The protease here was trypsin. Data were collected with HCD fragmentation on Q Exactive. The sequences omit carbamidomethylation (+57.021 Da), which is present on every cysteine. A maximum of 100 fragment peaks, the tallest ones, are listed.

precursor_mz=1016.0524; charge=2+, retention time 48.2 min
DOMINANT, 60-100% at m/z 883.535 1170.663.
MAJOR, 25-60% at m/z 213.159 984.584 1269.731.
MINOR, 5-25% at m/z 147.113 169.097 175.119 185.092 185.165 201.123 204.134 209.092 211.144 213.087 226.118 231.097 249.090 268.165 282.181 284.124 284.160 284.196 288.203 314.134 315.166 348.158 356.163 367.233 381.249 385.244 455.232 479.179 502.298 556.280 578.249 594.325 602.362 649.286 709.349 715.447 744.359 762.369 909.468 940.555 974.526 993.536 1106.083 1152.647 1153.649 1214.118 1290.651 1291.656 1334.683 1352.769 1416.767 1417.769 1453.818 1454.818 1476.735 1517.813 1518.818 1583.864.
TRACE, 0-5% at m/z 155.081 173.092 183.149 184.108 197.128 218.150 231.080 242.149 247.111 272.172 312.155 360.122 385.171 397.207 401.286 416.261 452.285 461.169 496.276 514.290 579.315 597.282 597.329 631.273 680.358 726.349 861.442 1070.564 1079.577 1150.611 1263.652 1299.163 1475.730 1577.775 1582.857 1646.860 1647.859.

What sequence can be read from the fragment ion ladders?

Since the precursor at m/z 1016.0524 has charge 2+, its neutral mass is 2030.090 Da.

y ladder, starting at 19.018 for water plus a proton, read from the C-terminus:
y1 175.119: +156.101 = R
y2 288.203: +113.084 = L/I
y3 401.286: +113.083 = L/I
y5 602.362: +201.076 = perhaps N + S (order unknown)
y6 715.447: +113.085 = L/I
y8 883.535: +168.088 = perhaps A + P (order unknown)
y9 984.584: +101.049 = T
y10 1170.663: +186.079 = W
y11 1269.731: +99.068 = V
y12 1416.767: +147.036 = M(+15.99)
y13 1517.813: +101.046 = T
y14 1646.860: +129.047 = E
Beyond the last y ion, up to the whole peptide (MH+): 384.24 = an unresolved gap

Beginning at a proton (1.007), read the b ions from the N-terminus:
b2 213.159: +212.152 = perhaps L/I + V (order unknown)
b3 284.196: +71.037 = A
b4 385.244: +101.048 = T
b5 514.290: +129.046 = E
b7 762.369: +248.079 = perhaps M(+15.99) + T (order unknown)
b8 861.442: +99.073 = V

Partial sequence: <gap 212.152>ATETM[Oxidation]VWT<gap 168.088>L<gap 201.076>LLR. Mass does not tell L from I, so L stands for either.

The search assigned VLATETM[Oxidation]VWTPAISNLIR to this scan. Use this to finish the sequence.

VL weighs 212.152, for the gap of 212.152.
PA weighs 168.090, for the gap of 168.088.
SN weighs 201.075, for the gap of 201.076.
The peptide's calculated mass is 2030.087 Da.

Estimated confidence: 99%
What each peak is:
int AT-H2O: 155.081
int PA: 169.097
int AT: 173.092
y1: 175.119
a2: 185.165
int IS: 201.123
int TE-H2O: 213.087
b2: 213.159
int TM[Oxidation]-H2O: 231.080
int TE: 231.097
int M[Oxidation]V: 247.111
int TM[Oxidation]: 249.090
int PAI: 282.181
b3: 284.196
y2: 288.203
int ISN: 315.166
int TM[Oxidation]V: 348.158
b4-H2O: 367.233
b4: 385.244
y3: 401.286
int TETM[Oxidation]: 479.179
b5-H2O: 496.276
b5: 514.290
b6-H2O: 597.329
y5: 602.362
y6: 715.447
b7-H2O: 744.359
b7: 762.369
b8: 861.442
y8: 883.535
y9: 984.584
y10-H2O: 1152.647
y10-H2O iso1: 1153.649
y10: 1170.663
y11: 1269.731
y12-CH4SO: 1352.769
y12: 1416.767
y12 iso1: 1417.769
y13-CH4SO: 1453.818
y13-CH4SO iso1: 1454.818
y13: 1517.813
y13 iso1: 1518.818
y14-CH4SO: 1582.857
y14-CH4SO iso1: 1583.864
y14: 1646.860
y14 iso1: 1647.859